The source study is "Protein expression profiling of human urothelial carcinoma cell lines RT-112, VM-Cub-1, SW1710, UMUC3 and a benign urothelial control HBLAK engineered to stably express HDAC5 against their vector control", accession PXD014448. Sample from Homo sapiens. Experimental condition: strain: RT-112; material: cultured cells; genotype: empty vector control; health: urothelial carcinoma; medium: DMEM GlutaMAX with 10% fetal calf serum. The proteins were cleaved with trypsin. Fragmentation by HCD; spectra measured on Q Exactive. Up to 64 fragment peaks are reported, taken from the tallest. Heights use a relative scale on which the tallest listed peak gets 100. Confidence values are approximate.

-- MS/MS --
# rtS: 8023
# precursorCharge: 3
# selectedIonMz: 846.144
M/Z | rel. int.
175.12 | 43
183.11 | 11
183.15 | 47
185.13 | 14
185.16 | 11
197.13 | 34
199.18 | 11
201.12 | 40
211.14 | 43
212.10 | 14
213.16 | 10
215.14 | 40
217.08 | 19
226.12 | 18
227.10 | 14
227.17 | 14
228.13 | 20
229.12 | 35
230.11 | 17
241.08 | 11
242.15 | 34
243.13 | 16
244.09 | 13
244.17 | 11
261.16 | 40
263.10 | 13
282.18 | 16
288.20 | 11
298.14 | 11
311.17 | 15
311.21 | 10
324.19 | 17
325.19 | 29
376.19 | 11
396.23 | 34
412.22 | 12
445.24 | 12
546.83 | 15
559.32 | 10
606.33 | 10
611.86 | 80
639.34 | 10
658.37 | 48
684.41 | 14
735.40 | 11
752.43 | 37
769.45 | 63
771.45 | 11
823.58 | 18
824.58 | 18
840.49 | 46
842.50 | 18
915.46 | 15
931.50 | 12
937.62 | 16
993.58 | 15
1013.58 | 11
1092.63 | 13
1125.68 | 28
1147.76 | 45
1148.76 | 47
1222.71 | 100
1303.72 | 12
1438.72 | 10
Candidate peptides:
- TPNVVQLLQVLFDTQAPLNAINK [90%]
PTMs: none
Elemental formula: C115H190N30O34
Calculated mass: 2535.4061 Da
Explained intensity: 18%
Cleavages seen: 10 of 22
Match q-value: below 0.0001
From protein: Mediator of RNA polymerase II transcription subunit 14 (MED14, O60244)
Protein's organism: Homo sapiens
Measured neutral mass: 2535.410 Da
Stretches of unproven order: T1-V4, L8-Q9, L11-Q15, P17-L18, N19-I21, N22-K23
Peak annotations:
| m/z | ion |
|---|---|
| 261.16 | y2 |
| 412.22 | b4 |
| 559.32 | y5 |
| 639.34 | b6 |
| 735.40 | b7-NH3 |
| 752.43 | b7 |
| 769.45 | y7 |
| 840.49 | y8 |
| 993.58 | b9 |
| 1013.58 | y18++ |
| 1092.63 | b10 |